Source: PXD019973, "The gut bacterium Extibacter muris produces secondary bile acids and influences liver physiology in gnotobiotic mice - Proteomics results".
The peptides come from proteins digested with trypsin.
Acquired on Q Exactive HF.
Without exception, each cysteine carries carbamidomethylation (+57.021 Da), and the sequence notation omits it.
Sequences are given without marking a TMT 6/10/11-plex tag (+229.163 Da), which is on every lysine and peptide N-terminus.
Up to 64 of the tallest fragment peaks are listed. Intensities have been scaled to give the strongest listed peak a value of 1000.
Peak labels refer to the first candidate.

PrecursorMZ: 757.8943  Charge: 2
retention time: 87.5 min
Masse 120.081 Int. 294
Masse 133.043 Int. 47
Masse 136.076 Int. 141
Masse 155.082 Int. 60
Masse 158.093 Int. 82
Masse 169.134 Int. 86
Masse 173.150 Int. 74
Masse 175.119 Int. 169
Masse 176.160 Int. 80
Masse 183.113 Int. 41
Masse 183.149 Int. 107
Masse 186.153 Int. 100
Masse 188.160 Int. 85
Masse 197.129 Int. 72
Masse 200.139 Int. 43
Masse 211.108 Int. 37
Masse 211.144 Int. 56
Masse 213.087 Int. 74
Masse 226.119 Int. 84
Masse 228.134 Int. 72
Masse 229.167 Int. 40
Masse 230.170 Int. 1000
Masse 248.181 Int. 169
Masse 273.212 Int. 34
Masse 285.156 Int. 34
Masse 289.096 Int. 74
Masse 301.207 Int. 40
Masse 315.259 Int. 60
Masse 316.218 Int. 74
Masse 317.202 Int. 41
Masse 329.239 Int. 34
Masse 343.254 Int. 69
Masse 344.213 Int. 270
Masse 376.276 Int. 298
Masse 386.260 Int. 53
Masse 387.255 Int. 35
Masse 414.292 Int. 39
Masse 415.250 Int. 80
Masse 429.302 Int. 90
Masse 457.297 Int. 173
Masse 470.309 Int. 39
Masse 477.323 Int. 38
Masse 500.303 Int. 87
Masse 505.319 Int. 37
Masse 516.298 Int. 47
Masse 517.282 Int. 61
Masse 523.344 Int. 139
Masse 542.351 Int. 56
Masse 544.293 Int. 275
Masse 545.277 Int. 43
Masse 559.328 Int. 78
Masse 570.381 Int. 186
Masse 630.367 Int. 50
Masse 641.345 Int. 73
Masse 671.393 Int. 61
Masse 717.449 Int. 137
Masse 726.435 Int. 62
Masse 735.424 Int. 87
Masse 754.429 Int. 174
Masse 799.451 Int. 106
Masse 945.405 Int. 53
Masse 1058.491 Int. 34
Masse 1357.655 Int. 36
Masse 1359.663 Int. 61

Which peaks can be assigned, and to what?
m/z 120.081: imm F
m/z 133.043: imm C(cam)
m/z 158.093: y1-NH3
m/z 175.119: y1
m/z 230.170: whole tag
m/z 316.218: a1
m/z 344.213: b1
m/z 429.302: a2
m/z 457.297: b2
m/z 570.381: b3
m/z 717.449: b4
m/z 945.405: y7
m/z 1058.491: y8

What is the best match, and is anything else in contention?
NLIFFCQMGR (99%)
Likely also present: NAEPLINLDVNNPDFK, 3+, precursor 757.75. Ions: y1 376.276, b2 415.250, y2 523.344, b3 544.293, b4 641.345, y4 735.424, b5 754.429